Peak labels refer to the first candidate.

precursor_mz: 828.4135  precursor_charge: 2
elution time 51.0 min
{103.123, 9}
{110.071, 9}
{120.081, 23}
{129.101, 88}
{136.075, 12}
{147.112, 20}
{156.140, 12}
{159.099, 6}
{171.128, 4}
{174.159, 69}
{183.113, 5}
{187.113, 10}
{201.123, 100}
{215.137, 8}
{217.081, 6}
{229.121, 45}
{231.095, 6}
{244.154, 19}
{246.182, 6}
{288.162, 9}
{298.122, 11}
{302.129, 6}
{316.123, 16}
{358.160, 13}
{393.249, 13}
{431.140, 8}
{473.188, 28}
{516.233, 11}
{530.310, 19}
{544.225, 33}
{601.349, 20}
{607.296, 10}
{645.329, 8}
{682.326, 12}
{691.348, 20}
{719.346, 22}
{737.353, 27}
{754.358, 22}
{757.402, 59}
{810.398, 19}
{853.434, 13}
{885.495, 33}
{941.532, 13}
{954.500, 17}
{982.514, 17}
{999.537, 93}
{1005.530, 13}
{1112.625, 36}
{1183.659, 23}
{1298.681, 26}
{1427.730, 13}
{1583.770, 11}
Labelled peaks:
147.112	y1
246.182	y2
393.249	y3
530.310	y4
601.349	y5
885.495	y8
999.537	y9
1112.625	y10
1183.659	y11
1298.681	y12
1427.730	y13
229.121	b2
358.160	b3
473.188	b4
544.225	b5
129.101	y1-H2O
982.514	y9-NH3
201.123	a2
516.233	a5
110.071	imm H
120.081	imm F
Match: DIEDAINGNIAHFVK
Confidence in the match: 0.90
Error: -11.5 ppm
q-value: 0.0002
Observed mass: 1654.812 Da
Order not fixed by the main ion series: D1-I2, G8-I10

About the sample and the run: Proteins were subjected to digestion with trypsin.